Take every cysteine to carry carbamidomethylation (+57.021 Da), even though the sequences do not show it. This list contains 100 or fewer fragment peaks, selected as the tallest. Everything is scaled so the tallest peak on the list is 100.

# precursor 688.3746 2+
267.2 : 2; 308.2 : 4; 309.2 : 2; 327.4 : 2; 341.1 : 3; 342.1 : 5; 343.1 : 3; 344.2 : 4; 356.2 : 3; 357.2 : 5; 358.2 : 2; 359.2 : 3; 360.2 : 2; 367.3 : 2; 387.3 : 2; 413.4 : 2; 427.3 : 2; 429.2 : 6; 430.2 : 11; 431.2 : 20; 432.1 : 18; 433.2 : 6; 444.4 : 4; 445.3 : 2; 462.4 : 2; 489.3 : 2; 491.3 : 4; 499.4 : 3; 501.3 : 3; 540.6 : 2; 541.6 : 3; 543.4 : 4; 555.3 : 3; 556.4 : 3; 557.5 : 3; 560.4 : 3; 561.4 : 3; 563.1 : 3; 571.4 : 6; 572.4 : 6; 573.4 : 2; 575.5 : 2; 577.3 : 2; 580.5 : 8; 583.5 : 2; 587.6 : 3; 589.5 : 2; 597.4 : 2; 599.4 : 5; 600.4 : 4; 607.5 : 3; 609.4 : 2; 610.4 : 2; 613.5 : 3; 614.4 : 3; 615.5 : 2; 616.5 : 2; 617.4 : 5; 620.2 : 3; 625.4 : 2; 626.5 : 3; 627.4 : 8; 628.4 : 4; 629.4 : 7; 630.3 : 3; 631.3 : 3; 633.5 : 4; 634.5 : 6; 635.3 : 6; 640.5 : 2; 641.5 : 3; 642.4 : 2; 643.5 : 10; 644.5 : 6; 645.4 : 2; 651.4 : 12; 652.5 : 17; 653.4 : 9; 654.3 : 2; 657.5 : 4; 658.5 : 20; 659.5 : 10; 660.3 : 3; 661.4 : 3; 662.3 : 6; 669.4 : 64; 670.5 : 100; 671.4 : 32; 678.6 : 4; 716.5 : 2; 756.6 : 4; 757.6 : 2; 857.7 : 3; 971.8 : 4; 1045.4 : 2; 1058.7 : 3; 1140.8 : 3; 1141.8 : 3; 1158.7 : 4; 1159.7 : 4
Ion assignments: y6 (643.5), b11 (1158.7), y7 (756.6), y4 (444.4), a5 (491.3), b6 (620.2), b10 (1045.4), y7 isotope (757.6), b7-NH3 (716.5)
Best hit: DTTSNTLAQLLAK [90%]
Modified residues: none
Molecular formula: C58H102N16O22
Precursor error: -0.6 ppm
Residues the ladder does not order: D1-T6, A8-Q9, A12-K13

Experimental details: The analysed material came from Homo sapiens. Sample conditions: material: carotid atherosclerotic plaque tissue; clinical group: carotid atherosclerosis; method: SDS-PAGE in-gel tryptic digest, label-free LC-MS/MS; fraction: gel band 14. Proteolytic enzyme: trypsin. Fragmentation = CID. The fragment scans are low resolution (about ±0.5 m/z).